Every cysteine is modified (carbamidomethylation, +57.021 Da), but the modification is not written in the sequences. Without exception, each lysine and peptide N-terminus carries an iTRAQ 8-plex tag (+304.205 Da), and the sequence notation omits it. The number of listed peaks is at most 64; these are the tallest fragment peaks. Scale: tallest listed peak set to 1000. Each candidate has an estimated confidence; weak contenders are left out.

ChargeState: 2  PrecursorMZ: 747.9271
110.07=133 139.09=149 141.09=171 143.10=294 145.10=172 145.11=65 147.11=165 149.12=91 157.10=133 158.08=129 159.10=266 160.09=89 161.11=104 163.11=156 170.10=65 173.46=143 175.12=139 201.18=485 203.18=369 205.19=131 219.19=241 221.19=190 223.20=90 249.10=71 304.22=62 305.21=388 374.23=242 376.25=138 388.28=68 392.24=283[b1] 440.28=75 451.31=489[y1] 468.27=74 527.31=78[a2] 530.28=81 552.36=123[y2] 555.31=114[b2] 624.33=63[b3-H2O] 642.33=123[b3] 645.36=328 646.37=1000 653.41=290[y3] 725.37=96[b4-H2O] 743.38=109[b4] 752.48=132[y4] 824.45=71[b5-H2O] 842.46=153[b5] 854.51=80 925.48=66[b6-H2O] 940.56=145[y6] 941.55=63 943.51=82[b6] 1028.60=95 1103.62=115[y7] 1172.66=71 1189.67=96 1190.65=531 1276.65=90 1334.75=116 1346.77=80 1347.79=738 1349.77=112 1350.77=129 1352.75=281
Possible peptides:
- SYSTVTTK: 0.99
Modified residues: only the fixed ones
Mass error: -10.3 ppm
Intensity explained: 22%
Bond coverage: 7 of 7
Measured neutral mass: 1493.840 Da
Order not fixed by the main ion series: none

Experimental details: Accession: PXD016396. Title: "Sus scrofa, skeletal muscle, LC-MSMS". Sample from Sus scrofa domesticus. Sample conditions: run type: fraction series; strain: Duroc x Landrace x Large White crossbred; material: longissimus dorsi skeletal muscle; multiplexed diets: control (1.31% lysine), lysine deficiency (0.83% lysine), lysine rescue, pooled reference; fraction: 12. enzyme=trypsin. MS instrument: Orbitrap Fusion | fragmentation: HCD.